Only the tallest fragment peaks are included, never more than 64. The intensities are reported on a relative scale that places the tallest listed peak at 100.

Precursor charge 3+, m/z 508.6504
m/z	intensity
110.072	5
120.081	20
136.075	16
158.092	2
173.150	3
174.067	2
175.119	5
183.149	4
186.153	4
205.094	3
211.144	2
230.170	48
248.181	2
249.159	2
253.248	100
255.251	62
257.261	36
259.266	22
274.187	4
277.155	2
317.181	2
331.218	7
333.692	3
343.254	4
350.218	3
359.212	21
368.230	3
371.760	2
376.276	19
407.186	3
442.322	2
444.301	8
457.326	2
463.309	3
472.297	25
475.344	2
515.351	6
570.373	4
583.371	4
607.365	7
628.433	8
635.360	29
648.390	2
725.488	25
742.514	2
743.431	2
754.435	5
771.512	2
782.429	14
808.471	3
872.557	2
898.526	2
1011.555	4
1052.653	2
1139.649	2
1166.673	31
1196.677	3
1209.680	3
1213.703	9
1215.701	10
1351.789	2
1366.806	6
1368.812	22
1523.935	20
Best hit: [+229.1629]-EIYFPLRK[+229.1629]
Confidence in the match: 99%
Alternative assignments: none
Calculated monoisotopic mass: 1522.9277 Da
Error: +1.1 ppm
Explained intensity: 43%
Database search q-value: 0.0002
Neutral mass: 1522.929 Da
Order not shown by the fragments: P5-R7
Identified fragments: 376.28 = y1, 742.51 = y4, 371.76 = y4(2+), 1052.65 = y6, 583.37 = y7(2+), 359.21 = b1, 472.30 = b2, 635.36 = b3, 782.43 = b4, 515.35 = y2-NH3, 628.43 = y3-NH3, 725.49 = y4-NH3, 872.56 = y5-NH3, 331.22 = a1, 444.30 = a2, 607.37 = a3, 754.44 = a4, 1523.94 = prec, 120.08 = Imm-F, 136.08 = Imm-Y, 230.17 = intact tag

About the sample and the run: Sample species: Lathyrus oleraceus subsp. oleraceus. Recorded for this sample: material: seed protein isolate. The digesting enzyme was trypsin. MS used: Q Exactive.